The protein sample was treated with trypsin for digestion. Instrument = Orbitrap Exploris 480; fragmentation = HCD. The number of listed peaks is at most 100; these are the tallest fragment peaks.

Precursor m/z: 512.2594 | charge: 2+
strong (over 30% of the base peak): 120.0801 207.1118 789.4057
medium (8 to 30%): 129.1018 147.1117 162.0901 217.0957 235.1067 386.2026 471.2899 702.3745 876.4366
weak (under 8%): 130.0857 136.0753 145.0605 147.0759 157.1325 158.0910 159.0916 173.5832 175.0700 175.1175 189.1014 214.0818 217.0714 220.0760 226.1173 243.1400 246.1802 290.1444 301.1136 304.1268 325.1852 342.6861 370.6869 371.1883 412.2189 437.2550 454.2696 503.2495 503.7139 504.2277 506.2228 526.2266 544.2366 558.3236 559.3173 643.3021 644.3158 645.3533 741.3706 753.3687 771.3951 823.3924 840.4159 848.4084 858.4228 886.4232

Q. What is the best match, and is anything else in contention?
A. {"FSSGSSPQVK": "99%"}

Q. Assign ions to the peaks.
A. 147.1117 -> y1+ | 246.1802 -> y2+ | 471.2899 -> y4+ | 558.3236 -> y5+ | 645.3533 -> y6+ | 702.3745 -> y7+ | 789.4057 -> y8+ | 876.4366 -> y9+ | 235.1067 -> b2+ | 129.1018 -> y1-H2O+ | 130.0857 -> y1-NH3+ | 342.6861 -> y7-H2O++ | 771.3951 -> y8-H2O+ | 386.2026 -> y8-H2O++ | 858.4228 -> y9-H2O+ | 217.0957 -> b2-H2O+ | 304.1268 -> b3-H2O+ | 207.1118 -> a2+ | 503.2495 -> precursor-H2O++ | 145.0605 -> internal SG | 147.0759 -> internal SS-CO | 175.0700 -> internal SS | 226.1173 -> internal PQ | 325.1852 -> internal PQV | 412.2189 -> internal SPQV | 120.0801 -> immonium F